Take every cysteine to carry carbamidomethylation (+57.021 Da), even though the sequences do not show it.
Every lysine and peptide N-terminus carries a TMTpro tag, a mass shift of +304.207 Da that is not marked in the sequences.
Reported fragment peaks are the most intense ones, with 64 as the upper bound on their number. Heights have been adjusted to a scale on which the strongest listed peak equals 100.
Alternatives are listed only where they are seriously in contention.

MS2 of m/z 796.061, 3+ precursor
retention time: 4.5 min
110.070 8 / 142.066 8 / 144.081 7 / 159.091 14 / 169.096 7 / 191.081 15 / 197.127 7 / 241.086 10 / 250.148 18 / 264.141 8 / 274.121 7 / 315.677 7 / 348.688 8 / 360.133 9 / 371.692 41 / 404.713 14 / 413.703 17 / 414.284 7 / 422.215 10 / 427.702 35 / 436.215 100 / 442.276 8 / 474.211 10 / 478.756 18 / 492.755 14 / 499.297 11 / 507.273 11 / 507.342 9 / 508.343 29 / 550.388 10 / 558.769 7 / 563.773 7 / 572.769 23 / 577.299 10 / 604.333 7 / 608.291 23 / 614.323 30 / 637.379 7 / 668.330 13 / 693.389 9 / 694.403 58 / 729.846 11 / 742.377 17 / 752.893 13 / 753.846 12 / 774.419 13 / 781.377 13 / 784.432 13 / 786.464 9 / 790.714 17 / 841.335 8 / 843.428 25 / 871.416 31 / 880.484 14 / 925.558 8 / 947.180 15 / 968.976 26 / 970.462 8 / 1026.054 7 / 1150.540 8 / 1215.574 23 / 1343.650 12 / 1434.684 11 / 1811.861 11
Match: HGDQEICAQYWGEGK (0.99)
Calculated monoisotopic mass: 2385.1669 Da
Matched intensity: 60%
Bond coverage: 13 of 14
Organism: Homo sapiens
Precursor neutral mass: 2385.161 Da
Residues whose order the peaks leave open: G14-K15
Ions assigned:
110.070	imm(H)
159.091	imm(W)
250.148	b2++
274.121	int IC
360.133	int CAQ
371.692	b4++
414.284	a1
427.702	b5-NH3++
436.215	b5++
442.276	b1
492.755	b6++
499.297	b2
508.343	y2
563.773	b7-H2O++
572.769	b7++
577.299	y7-H2O++
608.291	b8++
614.323	b3
637.379	y3
694.403	y4
742.377	b4
753.846	b10++
843.428	a5
871.416	b5
880.484	y5
1215.574	b8
1343.650	b9

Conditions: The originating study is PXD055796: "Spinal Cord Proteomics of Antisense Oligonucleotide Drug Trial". The analysed material came from Homo sapiens. Post-mortem spinal cord tissue from C9orf72 ALS patients treated with the antisense oligonucleotide BIIB078, untreated C9orf72 ALS cases and controls was profiled by global proteomics to assess target engagement and proteome changes. Samples were TMT-multiplexed in two batches, each fractionated offline by high-pH reversed-phase chromatography. The sample: run type: fraction series; material: spinal cord tissue; extract: high-pH reversed-phase peptide fraction; fraction: 60. Digestion was done with trypsin. Which instrument and fragmentation? Orbitrap Astral and HCD.